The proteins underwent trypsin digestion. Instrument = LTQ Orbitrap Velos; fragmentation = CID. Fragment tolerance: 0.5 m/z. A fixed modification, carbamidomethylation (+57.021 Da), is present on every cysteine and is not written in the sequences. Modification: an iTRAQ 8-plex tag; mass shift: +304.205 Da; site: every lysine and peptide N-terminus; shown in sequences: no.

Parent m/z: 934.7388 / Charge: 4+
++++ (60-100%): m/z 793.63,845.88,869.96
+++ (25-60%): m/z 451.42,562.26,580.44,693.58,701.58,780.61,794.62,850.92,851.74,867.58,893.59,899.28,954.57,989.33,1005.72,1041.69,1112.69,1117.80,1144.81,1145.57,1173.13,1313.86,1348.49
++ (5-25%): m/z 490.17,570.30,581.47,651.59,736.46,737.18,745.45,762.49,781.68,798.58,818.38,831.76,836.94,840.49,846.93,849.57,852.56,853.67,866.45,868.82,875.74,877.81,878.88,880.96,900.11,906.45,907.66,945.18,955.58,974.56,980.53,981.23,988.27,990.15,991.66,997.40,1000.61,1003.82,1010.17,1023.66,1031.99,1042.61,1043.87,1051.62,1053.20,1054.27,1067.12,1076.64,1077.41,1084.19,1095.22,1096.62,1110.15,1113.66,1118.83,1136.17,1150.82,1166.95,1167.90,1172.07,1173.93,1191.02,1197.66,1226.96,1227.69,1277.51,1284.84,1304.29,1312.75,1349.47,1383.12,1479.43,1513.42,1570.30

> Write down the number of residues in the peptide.
It contains 25 residues.

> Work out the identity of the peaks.
451.42 → y(1)
580.44 → y(2)
581.47 → y(2) 13C
693.58 → y(3)
701.58 → b(6)++
737.18 → b(7)++
780.61 → y(4)
781.68 → y(4) 13C
793.63 → b(8)++
849.57 → b(2)-NH3 or y(5)-H2O
867.58 → y(5)
945.18 → y(15)++
954.57 → y(6)
955.58 → y(6) 13C
989.33 → b(11)++
1023.66 → y(7)-H2O
1041.69 → y(7)
1042.61 → y(7) 13C
1053.20 → b(12)++
1112.69 → y(8)
1113.66 → y(8) 13C
1117.80 → b(13)++
1226.96 → b(15)++
1277.51 → b(16)++
1284.84 → y(10) or b(5)-H2O
1312.75 → b(17)++
1348.49 → b(18)++
1513.42 → b(22)-H2O++

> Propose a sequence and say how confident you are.
EKLCYVALDFEQEM(+15.99)ATAASSSSLEK
Match confidence: 99%
Other contenders: none in contention

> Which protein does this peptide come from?
Actin, cytoplasmic 2 (Actg1, P63259, Rattus norvegicus), residues 214 to 238 (shared; other genes: 4).

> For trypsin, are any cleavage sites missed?
No cut occurred after K2, so the count is 1.